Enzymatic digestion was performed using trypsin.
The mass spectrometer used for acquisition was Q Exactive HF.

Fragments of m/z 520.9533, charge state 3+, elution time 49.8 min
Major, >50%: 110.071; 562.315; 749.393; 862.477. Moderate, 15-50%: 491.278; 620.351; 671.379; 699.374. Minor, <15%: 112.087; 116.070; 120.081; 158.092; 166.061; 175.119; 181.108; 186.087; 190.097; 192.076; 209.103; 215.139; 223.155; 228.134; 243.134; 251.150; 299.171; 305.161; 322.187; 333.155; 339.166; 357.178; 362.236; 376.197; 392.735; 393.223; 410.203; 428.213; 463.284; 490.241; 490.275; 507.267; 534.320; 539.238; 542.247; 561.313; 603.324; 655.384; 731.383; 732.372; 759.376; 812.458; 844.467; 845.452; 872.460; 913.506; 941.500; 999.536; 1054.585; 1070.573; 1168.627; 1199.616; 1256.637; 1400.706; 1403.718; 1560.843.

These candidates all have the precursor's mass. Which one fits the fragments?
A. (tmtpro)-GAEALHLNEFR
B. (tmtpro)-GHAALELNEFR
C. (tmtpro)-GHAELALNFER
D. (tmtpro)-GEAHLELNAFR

Answer D: (tmtpro)-GEAHLELNAFR. The counts of b and y ions that match are 6 for A, 4 for B, 7 for C and 18 for D.

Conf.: very strong
What each peak is: 110.071 = immonium H | 562.315 = b(3) | 862.477 = y(7) | 749.393 = y(6) | 699.374 = b(4) | 491.278 = b(2) | 620.351 = y(5) | 671.379 = a(4) | 999.536 = y(8) | 175.119 = y(1) | 534.320 = a(3) | 507.267 = y(4) | 941.500 = b(6) | 120.081 = immonium F | 1070.573 = y(9) | 305.161 = y(2)-NH3 | 731.383 = y(6)-H2O | 463.284 = a(2) | 158.092 = y(1)-NH3 | 812.458 = b(5) | 490.241 = y(4)-NH3 | 209.103 = int(AH) | 362.236 = b(1) | 1560.843 = precursor | 393.223 = y(3) | 251.150 = int(HL) | 243.134 = int(LE) | 1168.627 = b(8) | 322.187 = y(2) | 223.155 = int(HL-CO) | 215.139 = int(LE-CO) | 181.108 = int(AH-CO) | 1054.585 = b(7) | 376.197 = y(3)-NH3 | 357.178 = int(ELN) | 732.372 = y(6)-NH3 | 845.452 = y(7)-NH3 | 428.213 = int(ELNA) | 339.166 = int(ELN-H2O) | 299.171 = int(LNA) | 603.324 = y(5)-NH3 | 913.506 = a(6) | 1199.616 = y(10) | 112.087 = immonium R-NH3 | 228.134 = int(LN) | 333.155 = int(NAF) | 844.467 = y(7)-H2O | 186.087 = int(NA)